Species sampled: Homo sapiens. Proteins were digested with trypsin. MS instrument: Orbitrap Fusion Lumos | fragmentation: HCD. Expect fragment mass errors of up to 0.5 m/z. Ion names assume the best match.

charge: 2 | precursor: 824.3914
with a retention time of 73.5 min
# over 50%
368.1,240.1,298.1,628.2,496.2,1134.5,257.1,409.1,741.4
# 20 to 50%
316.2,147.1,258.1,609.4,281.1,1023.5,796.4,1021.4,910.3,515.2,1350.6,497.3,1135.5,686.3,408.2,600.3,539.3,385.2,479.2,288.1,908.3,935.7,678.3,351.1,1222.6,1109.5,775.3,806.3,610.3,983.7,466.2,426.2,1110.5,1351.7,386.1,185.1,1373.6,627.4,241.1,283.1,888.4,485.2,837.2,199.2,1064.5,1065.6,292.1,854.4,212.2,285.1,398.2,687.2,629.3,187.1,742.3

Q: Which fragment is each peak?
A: 298.1 (y(2)) | 316.2 (b(3)-H2O) | 147.1 (y(1)) | 1023.5 (y(8)) | 910.3 (y(7)) | 1350.6 (b(11)) | 686.3 (y(5)) | 408.2 (y(3)-H2O) | 539.3 (y(4)) | 479.2 (b(4)-H2O) | 1222.6 (b(10)) | 1109.5 (b(9)) | 775.3 (y(12) 2+) | 806.3 (y(6)-NH3) | 426.2 (y(3)) | 1110.5 (b(9) iso1) | 1351.7 (b(11) iso1) | 187.1 (b(2))

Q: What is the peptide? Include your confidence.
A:
* VSFYQLSHFLQC[Trioxidation]K - highly likely

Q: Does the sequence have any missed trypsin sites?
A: None were missed.

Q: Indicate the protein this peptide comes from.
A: Sarcoplasmic/endoplasmic reticulum calcium ATPase 2 (ATP2A2, P16615), residues 864 to 876.

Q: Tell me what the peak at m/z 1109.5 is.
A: The identity of the m/z 1109.5 peak is b(9): the first 9 residues (VSFYQLSHF), charge 1+.

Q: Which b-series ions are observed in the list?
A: b2, b9, b10 and b11.